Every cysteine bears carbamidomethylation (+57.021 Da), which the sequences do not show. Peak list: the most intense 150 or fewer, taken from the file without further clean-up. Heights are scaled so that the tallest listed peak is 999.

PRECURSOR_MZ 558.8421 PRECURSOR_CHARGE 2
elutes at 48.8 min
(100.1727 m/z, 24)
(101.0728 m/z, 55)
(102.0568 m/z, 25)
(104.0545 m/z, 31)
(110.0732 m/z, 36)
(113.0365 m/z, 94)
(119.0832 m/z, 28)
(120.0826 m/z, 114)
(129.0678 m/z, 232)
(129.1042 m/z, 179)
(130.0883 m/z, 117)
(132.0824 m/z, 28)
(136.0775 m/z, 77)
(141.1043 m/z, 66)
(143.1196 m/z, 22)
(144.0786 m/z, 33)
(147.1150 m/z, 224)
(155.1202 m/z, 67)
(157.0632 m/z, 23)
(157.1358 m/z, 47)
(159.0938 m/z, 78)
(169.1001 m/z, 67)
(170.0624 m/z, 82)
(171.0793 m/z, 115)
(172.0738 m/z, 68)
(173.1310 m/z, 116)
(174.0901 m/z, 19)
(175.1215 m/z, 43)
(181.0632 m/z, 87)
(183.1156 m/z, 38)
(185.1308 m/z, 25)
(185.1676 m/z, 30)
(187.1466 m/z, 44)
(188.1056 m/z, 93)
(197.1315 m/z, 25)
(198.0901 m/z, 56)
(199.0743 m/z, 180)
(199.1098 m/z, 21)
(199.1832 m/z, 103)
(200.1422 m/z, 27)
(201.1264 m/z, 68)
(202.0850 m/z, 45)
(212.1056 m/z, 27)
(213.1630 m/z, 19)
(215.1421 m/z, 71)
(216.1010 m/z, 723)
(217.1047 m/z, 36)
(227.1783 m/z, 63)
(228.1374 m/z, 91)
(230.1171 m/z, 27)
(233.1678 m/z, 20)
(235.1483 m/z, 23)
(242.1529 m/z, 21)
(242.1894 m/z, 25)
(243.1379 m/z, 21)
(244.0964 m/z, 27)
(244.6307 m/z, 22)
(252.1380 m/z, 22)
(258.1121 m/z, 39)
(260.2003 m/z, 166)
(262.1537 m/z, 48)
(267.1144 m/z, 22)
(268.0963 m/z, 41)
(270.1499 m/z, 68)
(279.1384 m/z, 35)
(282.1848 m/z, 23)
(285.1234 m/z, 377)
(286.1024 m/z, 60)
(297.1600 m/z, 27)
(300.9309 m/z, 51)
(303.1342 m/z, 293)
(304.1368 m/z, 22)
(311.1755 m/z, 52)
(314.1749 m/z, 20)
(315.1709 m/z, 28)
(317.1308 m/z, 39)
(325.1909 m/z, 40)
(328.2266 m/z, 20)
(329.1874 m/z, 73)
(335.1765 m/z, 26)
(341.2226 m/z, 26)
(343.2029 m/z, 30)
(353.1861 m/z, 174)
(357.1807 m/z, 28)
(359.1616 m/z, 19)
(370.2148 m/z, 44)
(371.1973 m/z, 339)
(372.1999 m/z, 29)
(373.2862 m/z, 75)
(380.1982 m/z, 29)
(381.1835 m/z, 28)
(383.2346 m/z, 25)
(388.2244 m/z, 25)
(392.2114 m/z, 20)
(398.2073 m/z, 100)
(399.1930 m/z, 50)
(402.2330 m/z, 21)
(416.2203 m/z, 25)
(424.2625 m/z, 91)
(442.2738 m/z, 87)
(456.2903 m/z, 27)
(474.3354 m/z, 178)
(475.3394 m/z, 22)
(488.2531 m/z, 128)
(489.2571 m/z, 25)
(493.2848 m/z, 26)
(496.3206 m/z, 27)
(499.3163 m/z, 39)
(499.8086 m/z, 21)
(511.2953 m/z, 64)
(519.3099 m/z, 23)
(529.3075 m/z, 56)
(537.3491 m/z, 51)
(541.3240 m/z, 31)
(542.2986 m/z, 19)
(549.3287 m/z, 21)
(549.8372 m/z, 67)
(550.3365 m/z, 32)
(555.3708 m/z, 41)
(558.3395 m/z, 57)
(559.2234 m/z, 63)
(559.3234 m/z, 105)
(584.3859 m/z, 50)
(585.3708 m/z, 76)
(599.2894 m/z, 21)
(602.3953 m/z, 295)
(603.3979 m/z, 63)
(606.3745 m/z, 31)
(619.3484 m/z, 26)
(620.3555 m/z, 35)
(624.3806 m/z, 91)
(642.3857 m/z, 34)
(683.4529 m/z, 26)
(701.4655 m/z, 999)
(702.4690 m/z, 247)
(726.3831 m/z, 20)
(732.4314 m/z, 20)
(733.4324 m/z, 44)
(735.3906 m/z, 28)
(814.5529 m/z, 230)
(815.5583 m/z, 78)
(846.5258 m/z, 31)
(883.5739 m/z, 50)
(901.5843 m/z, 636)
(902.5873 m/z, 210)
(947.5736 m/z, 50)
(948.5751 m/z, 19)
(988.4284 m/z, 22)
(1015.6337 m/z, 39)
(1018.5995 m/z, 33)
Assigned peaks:
101.0728: imm. Q
129.1042: y1-H2O
130.0883: y1-NH3
147.1150: y1
173.1310: internal SI-CO
174.0901: internal NS-CO
183.1156: internal SI-H2O
185.1676: internal IV-CO
187.1466: internal TI-CO
188.1056: a2
197.1315: internal TI-H2O
198.0901: b2-H2O
199.0743: b2-NH3
199.1832: internal II-CO
200.1422: internal VQ-CO
201.1264: internal SI
202.0850: internal NS
212.1056: internal QT-H2O
213.1630: internal IV
215.1421: internal TI
216.1010: b2
217.1047: b2 M+1
227.1783: internal II
228.1374: internal VQ
230.1171: internal QT
242.1894: y2-H2O
260.2003: y2
285.1234: b3-H2O
297.1600: internal NSI-H2O
303.1342: b3
304.1368: b3 M+1
311.1755: internal VQT-H2O
315.1709: internal NSI
325.1909: internal QTI-H2O
328.2266: internal TII
329.1874: internal VQT
341.2226: internal IVQ
343.2029: internal QTI
373.2862: y3
388.2244: a4
398.2073: b4-H2O
399.1930: b4-NH3
416.2203: b4
442.2738: internal IVQT
456.2903: internal QTII
474.3354: y4
475.3394: y4 M+1
499.3163: y9-H2O 2+
499.8086: y9-NH3 2+
549.8372: p-H2O 2+
550.3365: p-H2O 2+ M+1
584.3859: y5-H2O
585.3708: y5-NH3
602.3953: y5
603.3979: y5 M+1
683.4529: y6-H2O
701.4655: y6
702.4690: y6 M+1
726.3831: b7-H2O
814.5529: y7
815.5583: y7 M+1
883.5739: y8-H2O
901.5843: y8
902.5873: y8 M+1
1015.6337: y9
Proposed peptide: TNSIVQTIIK
Conf.: 0.99
Theoretical neutral mass: 1115.6550 Da; Share of listed intensity explained: 64%; Backbone bonds with an ion: 9 of 9; Protein: Glycosyltransferase family 2 protein (CKN69_00245, A0A2R7ZXP6); Position in protein: 141-150; Protein's organism: Carnobacterium divergens; Observed mass: 1115.670 Da; Order taken from the database: none

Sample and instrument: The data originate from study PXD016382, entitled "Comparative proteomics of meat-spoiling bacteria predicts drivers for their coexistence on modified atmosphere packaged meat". Sample details: material: bacterial cells; medium: meat simulation medium; time: exponential growth phase. The peptides result from digestion with trypsin. Fragment spectra were generated by HCD and measured on Q Exactive HF-X.